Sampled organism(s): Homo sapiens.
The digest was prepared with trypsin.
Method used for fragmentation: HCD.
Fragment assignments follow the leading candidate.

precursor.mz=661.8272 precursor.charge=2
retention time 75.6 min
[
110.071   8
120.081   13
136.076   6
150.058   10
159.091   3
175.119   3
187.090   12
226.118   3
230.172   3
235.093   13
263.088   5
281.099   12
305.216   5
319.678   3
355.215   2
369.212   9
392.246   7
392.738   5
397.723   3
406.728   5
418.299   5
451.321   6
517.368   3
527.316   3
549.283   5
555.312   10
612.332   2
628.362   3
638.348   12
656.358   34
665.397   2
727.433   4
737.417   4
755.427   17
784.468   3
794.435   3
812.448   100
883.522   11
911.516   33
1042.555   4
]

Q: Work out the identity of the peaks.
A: 150.06 (y1+), 281.10 (y2+), 392.25 (b1+), 555.31 (b2+), 656.36 (b3+), 755.43 (b4+), 812.45 (b5+), 911.52 (b6+), 1042.56 (b7+), 263.09 (y2-H2O+), 638.35 (b3-H2O+), 737.42 (b4-H2O+), 794.44 (b5-H2O+), 527.32 (a2+), 628.36 (a3+), 727.43 (a4+), 883.52 (a6+), 136.08 (Imm-Y), 305.22 (whole tag)

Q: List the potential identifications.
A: (+304.21)-SYTVGVMMM
Assignment confidence: 99%

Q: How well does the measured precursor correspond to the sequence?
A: The calculated m/z equals 661.8275; accordingly, the error equals -0.5 ppm.

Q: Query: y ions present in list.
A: y1 and y2.